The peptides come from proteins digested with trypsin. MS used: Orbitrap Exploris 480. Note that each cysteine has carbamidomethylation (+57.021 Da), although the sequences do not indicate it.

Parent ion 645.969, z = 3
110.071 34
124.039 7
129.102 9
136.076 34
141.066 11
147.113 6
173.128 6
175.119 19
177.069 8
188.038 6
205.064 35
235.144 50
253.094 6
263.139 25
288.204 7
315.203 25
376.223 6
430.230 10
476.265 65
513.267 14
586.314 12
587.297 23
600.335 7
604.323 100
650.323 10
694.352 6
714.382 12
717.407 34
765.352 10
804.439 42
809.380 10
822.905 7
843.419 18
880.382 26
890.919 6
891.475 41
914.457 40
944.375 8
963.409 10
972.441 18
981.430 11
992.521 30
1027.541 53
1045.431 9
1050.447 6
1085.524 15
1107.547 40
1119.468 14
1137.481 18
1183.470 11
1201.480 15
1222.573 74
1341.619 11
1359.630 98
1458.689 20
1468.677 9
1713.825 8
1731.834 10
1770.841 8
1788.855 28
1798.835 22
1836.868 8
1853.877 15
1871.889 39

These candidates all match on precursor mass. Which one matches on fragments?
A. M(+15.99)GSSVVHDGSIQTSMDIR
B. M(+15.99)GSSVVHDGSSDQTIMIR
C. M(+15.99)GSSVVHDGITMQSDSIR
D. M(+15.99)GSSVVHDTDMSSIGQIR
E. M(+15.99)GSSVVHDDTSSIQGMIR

M(+15.99)GSSVVHDDTSSIQGMIR, candidate E. Ion matches (b and y): 10 for A, 10 for B, 10 for C, 12 for D and 18 for E.

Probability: 0.99
Peak annotations:
175.119,y1
288.204,y2
476.265,y4
604.323,y5
717.407,y6
804.439,y7
891.475,y8
992.521,y9
1107.547,y10
1222.573,y11
1359.630,y12
1458.689,y13
822.905,y15++
1731.834,y16
1788.855,y17
205.064,b2
944.375,b9
1045.431,b10
587.297,y5-NH3
1341.619,y12-H2O
1713.825,y16-H2O
1770.841,y17-H2O
141.066,b2-CH4SO
513.267,b6-CH4SO
650.323,b7-CH4SO
765.352,b8-CH4SO
880.382,b9-CH4SO
981.430,b10-CH4SO
1201.480,b12-H2O
177.069,a2
253.094,int HD
110.071,immonium H
Apparently also in the isolation window: GM(+15.99)IYDEYINR, charge 2, m/z 645.29; its peaks: y5 694.352, y6 809.380, y7 972.441, y8 1085.524